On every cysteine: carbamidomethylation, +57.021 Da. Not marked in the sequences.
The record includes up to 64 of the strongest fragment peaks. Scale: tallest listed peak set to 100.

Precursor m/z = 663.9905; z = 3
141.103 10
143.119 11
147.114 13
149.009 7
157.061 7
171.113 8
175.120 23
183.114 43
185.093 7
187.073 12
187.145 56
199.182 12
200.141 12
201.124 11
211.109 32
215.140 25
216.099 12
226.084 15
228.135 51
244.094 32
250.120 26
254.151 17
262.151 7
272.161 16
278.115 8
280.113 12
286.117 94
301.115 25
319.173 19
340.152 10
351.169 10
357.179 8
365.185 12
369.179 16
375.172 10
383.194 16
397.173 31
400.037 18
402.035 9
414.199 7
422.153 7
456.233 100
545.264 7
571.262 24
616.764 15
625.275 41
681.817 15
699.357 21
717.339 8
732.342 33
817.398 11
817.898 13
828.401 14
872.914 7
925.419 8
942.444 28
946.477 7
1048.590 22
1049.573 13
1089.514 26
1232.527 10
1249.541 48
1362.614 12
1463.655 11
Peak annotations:
175.120: y1
262.151: y2
319.173: y3
456.233: y4
571.262: y5
699.357: y6
828.401: y7
942.444: y8
1089.514: y9
545.264: y9²⁺
1249.541: y10
625.275: y10²⁺
1362.614: y11
681.817: y11²⁺
732.342: y12²⁺
817.398: y14²⁺
228.135: b2
357.179: b3
414.199: b4
925.419: y8-NH3
1232.527: y10-NH3
616.764: y10-NH3²⁺
872.914: y15-H2O²⁺
211.109: b2-NH3
340.152: b3-NH3
397.173: b4-NH3
200.141: a2
143.119: GI-CO internal
171.113: GI internal
187.073: EG internal
187.145: IT-CO internal
215.140: IT internal
216.099: NE-CO internal
226.084: NE-H2O internal
244.094: NE internal
254.151: GIT-H2O internal
272.161: GIT internal
301.115: NEG internal
375.172: TIC internal
422.153: CFN internal
817.898: y14²⁺ iso1
Candidates:
1. LNEGITICFNEKDHGSR	99%
Formula: C83H132N26O29S | Monoisotopic mass: 1988.9374 Da | Error: +6.1 ppm | Share of listed intensity explained: 69% | Protein match: Bacterioferritin (bfr, Q1Q315) | Protein positions: 103-119 | Neutral mass: 1988.950 Da

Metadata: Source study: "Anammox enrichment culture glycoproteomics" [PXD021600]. Organisms in this study: Candidatus Kuenenia stuttgartensis and Candidatus Brocadia sapporoensis. Bead-beating lysis, TCA precipitation, reduction/alkylation, trypsin digestion, HLB desalting, optional ZIC glycopeptide enrichment or in-gel digestion; nanoLC C18 on Q Exactive Plus, DDA top10 (MS2 17K or 140K resolution). Sample details: material: enrichment culture biomass. For digestion, trypsin was used. Dissociation method: HCD.